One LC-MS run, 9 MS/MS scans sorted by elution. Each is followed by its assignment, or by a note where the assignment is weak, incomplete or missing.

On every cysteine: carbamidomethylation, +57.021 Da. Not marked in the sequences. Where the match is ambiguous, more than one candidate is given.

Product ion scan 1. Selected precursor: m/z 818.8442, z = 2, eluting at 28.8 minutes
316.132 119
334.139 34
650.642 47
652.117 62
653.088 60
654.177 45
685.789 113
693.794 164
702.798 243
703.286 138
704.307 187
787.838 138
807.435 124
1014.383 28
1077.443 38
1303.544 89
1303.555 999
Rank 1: MTTPEGSSYEYTDR [tentative]
Precursor neutral mass: 1635.674 Da
Fragment annotation:
316.132,b3-H2O
334.139,b3
693.794,y12-H2O^2+
702.798,y12^2+
1077.443,y9
1303.544,y11

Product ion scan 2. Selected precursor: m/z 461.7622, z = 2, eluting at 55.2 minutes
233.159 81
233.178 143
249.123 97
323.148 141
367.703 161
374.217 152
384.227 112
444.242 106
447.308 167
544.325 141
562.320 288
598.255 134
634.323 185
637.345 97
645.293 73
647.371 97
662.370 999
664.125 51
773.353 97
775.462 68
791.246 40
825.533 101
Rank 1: FIKCINK [good]
Modifications: only the fixed ones | Backbone bonds with an ion: 2 of 6 | Precursor neutral mass: 921.510 Da | Residues the ladder does not order: I2-I5, N6-K7
Fragment annotation:
662.370,b5
775.462,y6

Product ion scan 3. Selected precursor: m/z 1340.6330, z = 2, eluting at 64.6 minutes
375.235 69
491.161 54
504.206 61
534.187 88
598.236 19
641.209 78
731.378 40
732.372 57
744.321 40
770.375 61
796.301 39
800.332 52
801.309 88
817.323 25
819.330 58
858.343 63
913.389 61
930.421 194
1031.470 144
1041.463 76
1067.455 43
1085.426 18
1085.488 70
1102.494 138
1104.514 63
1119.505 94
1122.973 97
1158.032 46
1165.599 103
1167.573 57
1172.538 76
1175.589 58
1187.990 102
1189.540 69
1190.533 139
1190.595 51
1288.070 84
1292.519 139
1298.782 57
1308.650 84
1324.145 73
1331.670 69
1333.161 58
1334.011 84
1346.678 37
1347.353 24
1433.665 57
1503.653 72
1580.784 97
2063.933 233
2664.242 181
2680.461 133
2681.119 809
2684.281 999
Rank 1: NTDNSDGIITASPSFNTTLNDQVQK [good]
Modifications: none | Backbone bonds with an ion: 8 of 24 | Precursor neutral mass: 2679.251 Da | Residues the ladder does not order: N1-D3, N4-I8, P13-L19, D21-K25
Fragment annotation:
731.378,y6
817.323,b8
913.389,b9-NH3
930.421,b9
1031.470,b10
1085.488,b11-NH3
1102.494,b11
1175.589,y22^2+
1189.540,b12
1503.653,b15-NH3
2063.933,b20

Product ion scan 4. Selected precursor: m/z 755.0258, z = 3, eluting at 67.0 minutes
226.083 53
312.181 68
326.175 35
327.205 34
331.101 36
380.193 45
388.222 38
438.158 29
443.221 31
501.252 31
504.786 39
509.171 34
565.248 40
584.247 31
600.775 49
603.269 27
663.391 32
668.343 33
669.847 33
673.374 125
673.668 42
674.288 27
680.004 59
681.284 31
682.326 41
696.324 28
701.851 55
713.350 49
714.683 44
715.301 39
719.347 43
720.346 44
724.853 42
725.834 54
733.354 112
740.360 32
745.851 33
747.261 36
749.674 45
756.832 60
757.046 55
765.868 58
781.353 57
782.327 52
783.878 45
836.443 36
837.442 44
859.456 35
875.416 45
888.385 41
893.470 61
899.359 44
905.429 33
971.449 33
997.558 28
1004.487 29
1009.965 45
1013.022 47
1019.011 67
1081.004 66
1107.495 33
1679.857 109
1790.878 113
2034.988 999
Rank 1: NNPEELTSQDELGYTFLHR [good]
Modifications: none | Backbone bonds with an ion: 8 of 18 | Precursor neutral mass: 2262.056 Da | Residues the ladder does not order: P3-E5, S8-L12, T15-L17, H18-R19
Fragment annotation:
312.181,y2
438.158,b4-NH3
673.374,y5
724.853,y12-NH3^2+
733.354,y12^2+
783.878,y13^2+
836.443,y6
893.470,y7
1679.857,y14
1790.878,y15-H2O
2034.988,y17

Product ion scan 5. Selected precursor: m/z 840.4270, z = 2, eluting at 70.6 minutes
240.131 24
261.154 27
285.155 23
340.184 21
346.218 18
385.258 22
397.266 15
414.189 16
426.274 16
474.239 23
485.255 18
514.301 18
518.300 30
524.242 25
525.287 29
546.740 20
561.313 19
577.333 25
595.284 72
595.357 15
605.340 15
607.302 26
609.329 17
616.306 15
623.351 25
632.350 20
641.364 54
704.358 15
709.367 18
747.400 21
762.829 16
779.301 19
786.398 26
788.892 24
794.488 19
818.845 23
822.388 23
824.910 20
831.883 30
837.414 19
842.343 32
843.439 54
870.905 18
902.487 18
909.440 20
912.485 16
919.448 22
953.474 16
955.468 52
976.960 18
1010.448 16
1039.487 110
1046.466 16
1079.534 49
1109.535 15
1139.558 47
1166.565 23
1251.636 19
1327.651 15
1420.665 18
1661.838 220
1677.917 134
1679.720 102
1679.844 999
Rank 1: EKGNLVMAEIFGESR [good]
Modifications: none | Backbone bonds with an ion: 4 of 14 | Precursor neutral mass: 1678.839 Da | Residues the ladder does not order: E1-N4, L5-V6, M7-A8, E9-I10, F11-R15
Fragment annotation:
240.131,b2-H2O
595.284,y5
623.351,b6-H2O
641.364,b6
837.414,y7
843.439,b8
955.468,b9-NH3
1039.487,y9
1251.636,y11
1679.844,prec

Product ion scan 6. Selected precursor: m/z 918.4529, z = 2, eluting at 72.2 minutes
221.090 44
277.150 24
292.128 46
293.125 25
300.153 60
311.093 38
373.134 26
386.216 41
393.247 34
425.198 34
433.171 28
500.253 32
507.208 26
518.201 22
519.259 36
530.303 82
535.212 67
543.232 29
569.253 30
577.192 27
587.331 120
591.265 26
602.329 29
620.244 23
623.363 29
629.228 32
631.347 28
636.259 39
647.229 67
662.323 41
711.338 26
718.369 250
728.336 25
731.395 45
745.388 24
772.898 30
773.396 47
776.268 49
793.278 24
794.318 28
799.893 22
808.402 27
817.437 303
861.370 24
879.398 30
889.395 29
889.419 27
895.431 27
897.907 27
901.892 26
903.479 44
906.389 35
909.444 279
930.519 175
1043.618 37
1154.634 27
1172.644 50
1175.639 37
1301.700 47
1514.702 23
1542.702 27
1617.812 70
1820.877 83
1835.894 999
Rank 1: GYANEEELIVMGHVFK [firm]
Modifications: none | Backbone bonds with an ion: 12 of 15 | Precursor neutral mass: 1834.891 Da | Residues the ladder does not order: G1-Y2, N4-E5, F15-K16
Fragment annotation:
221.090,b2
277.150,y2-NH3
292.128,b3
373.134,int NEE
393.247,y3
425.198,int VMGH
530.303,y4
535.212,b5
587.331,y5
647.229,b6-NH3
718.369,y6
772.898,y13^2+
773.396,y13^2+ 13C
776.268,b7-NH3
799.893,y14-NH3^2+
808.402,y14^2+
817.437,y7
906.389,b8
909.444,prec-H2O^2+
930.519,y8
1043.618,y9
1154.634,y10-H2O
1172.644,y10
1301.700,y11
1542.702,b14
1835.894,prec

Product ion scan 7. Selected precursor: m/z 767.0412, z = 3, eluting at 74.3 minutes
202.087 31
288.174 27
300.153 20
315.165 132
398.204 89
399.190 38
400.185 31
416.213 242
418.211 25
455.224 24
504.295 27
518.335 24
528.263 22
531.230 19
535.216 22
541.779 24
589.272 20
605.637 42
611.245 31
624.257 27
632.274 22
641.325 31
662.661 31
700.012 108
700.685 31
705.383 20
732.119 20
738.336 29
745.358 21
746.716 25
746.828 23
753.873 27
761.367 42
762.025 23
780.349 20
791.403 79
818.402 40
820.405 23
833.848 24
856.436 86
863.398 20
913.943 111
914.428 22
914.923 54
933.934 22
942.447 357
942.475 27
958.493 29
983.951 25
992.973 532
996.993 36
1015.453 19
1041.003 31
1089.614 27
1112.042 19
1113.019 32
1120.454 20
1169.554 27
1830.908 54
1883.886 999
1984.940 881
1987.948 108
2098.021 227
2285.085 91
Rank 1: SNITGDMNIAIDHVEGELTNR [good]
Modifications: none | Backbone bonds with an ion: 7 of 20 | Precursor neutral mass: 2298.102 Da | Residues the ladder does not order: S1-N2, M7-I11, D12-V14, E15-R21
Fragment annotation:
300.153,int AID
315.165,b3
398.204,b4-H2O
399.190,b4-NH3
416.213,b4
455.224,b5-H2O
700.012,y19^3+
761.367,prec-NH3^3+
818.402,y7
856.436,y15^2+
913.943,y16^2+
933.934,y17-NH3^2+
942.447,y17^2+
992.973,y18^2+
1041.003,y19-NH3^2+
1169.554,y10
1883.886,y17
1984.940,y18
2098.021,y19

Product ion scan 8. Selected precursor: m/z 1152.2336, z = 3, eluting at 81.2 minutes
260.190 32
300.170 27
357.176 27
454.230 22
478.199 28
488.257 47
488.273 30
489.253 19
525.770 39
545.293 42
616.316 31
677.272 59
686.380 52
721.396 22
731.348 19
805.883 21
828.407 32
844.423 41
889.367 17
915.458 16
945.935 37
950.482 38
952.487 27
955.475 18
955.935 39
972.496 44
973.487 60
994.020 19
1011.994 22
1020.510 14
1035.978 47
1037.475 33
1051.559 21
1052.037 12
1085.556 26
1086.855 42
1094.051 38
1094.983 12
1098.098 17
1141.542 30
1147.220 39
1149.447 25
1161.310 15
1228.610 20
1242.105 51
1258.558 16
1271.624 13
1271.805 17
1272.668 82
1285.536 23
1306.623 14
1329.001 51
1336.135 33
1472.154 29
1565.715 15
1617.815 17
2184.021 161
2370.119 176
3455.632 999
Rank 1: LTGAETITYSNNSPDTLEYLWIQLDQNQAR [good]
Modifications: none | Backbone bonds with an ion: 10 of 29 | Precursor neutral mass: 3453.679 Da | Residues the ladder does not order: L1-I7, T8-Y9, S10-S13, P14-L20, N27-R30
Fragment annotation:
357.176,y6-H2O^2+
454.230,b5-H2O
488.257,y4
616.316,y5
686.380,b7
731.348,y6
844.423,y7
950.482,b9
955.475,y8-NH3
972.496,y8
1052.037,y17^2+
1085.556,y9
1271.624,y10
2184.021,b20
2370.119,b21

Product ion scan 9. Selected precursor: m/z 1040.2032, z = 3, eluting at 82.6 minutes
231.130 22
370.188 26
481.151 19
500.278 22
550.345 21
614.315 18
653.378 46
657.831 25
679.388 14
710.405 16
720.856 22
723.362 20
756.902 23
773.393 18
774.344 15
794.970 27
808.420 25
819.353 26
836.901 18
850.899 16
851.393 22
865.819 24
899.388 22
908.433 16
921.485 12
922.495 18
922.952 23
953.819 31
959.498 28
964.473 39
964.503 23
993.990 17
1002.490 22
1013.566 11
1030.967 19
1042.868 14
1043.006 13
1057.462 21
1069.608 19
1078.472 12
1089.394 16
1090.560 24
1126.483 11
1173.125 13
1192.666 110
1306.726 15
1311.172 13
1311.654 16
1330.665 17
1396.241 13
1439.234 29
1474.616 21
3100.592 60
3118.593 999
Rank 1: IESGLNCGGHAFATDGLLLGTILEEFKQK [good]
Modifications: only the fixed ones | Backbone bonds with an ion: 12 of 28 | Precursor neutral mass: 3117.588 Da | Residues the ladder does not order: I1-E2, S3-L5, G8-D15, G16-L17, G20-T21, F26-K29
Fragment annotation:
500.278,b5
550.345,y4
614.315,b6
653.378,y11^2+
679.388,y5
774.344,b7
794.970,y14^2+
808.420,y6
850.899,b17^2+
851.393,b17^2+ 13C
959.498,y27^3+
1043.006,b21^2+
1078.472,b11-H2O
1090.560,b22-H2O^2+
1173.125,y22^2+
1192.666,y10
3118.593,prec

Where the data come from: The sample was taken from Flavobacterium johnsoniae. Recorded for this sample: medium: CYE medium. Digestion enzyme: trypsin. The instrument was timsTOF Pro.